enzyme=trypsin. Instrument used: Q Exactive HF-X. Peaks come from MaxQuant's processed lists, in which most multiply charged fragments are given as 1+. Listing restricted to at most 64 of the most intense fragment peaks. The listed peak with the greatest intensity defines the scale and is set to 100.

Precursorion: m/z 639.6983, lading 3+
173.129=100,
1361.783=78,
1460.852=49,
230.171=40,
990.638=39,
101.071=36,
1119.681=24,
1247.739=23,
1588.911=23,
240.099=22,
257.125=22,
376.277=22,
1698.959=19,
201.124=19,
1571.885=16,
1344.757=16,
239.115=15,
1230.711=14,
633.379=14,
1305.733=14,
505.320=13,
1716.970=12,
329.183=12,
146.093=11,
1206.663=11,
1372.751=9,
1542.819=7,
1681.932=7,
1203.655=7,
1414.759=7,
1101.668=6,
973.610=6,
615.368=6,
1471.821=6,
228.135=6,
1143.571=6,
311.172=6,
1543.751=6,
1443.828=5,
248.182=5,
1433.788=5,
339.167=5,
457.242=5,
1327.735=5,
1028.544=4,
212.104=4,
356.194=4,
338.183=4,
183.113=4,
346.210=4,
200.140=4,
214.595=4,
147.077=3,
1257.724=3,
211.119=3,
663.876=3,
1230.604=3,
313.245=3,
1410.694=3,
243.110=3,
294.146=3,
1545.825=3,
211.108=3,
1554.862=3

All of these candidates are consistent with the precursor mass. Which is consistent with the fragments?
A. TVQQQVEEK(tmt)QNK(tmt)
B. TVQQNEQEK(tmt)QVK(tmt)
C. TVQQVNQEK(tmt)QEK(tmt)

C
The counts of b and y ions that match are 7 for A, 7 for B and 13 for C.

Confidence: very strong, 99%
Fragment matches: a2 at 173.129; y7 at 1361.783; y8 at 1460.852; tag ion at 230.171; y4 at 990.638; imm(Q) at 101.071; y5 at 1119.681; y6 at 1247.739; y9 at 1588.911; int QQ at 257.125; y1 at 376.277; y10-H2O at 1698.959; b2 at 201.124; y9-NH3 at 1571.885; y7-NH3 at 1344.757; y6-NH3 at 1230.711; y3 at 633.379; y2 at 505.320; y10 at 1716.970; b3 at 329.183; y5-H2O at 1101.668; y4-NH3 at 973.610; y3-H2O at 615.368; int VQ at 228.135; b3-H2O at 311.172; y8-NH3 at 1443.828; b4 at 457.242; int VQQ at 356.194; b2-H2O at 183.113; int VQ-CO at 200.140; int NQ at 243.110